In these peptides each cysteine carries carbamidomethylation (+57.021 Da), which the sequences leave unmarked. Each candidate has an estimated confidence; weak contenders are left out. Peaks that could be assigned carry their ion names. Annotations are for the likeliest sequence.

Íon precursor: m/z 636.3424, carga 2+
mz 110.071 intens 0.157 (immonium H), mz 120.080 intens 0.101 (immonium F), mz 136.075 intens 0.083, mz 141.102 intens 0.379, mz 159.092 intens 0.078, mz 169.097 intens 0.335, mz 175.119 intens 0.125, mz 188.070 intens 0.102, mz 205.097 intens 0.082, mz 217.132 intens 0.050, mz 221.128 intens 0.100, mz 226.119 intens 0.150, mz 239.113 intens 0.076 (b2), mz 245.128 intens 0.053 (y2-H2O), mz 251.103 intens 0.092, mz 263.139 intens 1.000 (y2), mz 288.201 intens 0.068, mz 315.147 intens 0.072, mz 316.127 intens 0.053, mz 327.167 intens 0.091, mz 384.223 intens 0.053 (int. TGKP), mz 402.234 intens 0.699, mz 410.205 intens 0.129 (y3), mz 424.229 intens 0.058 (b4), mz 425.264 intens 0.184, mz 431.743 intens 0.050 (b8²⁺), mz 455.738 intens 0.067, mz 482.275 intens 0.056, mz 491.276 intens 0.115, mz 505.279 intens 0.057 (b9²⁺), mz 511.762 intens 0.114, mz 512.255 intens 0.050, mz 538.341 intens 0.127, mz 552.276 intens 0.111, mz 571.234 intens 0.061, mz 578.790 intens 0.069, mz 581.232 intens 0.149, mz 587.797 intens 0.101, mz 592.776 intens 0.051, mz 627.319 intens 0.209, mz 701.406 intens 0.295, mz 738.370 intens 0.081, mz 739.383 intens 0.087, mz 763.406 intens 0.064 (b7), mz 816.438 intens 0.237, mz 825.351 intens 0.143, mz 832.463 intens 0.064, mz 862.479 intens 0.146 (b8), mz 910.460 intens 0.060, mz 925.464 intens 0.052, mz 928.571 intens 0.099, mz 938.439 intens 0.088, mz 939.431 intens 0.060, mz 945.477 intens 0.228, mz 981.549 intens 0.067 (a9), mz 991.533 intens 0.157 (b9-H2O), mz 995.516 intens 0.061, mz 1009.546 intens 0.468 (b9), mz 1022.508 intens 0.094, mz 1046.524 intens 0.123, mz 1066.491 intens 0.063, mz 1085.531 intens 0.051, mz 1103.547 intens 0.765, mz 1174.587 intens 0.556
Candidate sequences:
- HTGKPLEVFPF	99%
Precursor error: -0.6 ppm | Protein: Complement receptor type 1 (CR1, P17927) | Species: Homo sapiens | Measured neutral mass: 1270.670 Da | Cleavage: one end was not made by the enzyme

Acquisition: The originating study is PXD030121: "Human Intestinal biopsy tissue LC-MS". The sample was prepared from Homo sapiens. Sample details: material: colon biopsy tissue; clinical group: severe ulcerative colitis; treatment: none (no infliximab history). Enzyme used for proteolysis: trypsin. MS/MS on Orbitrap Exploris 480, fragmentation by HCD.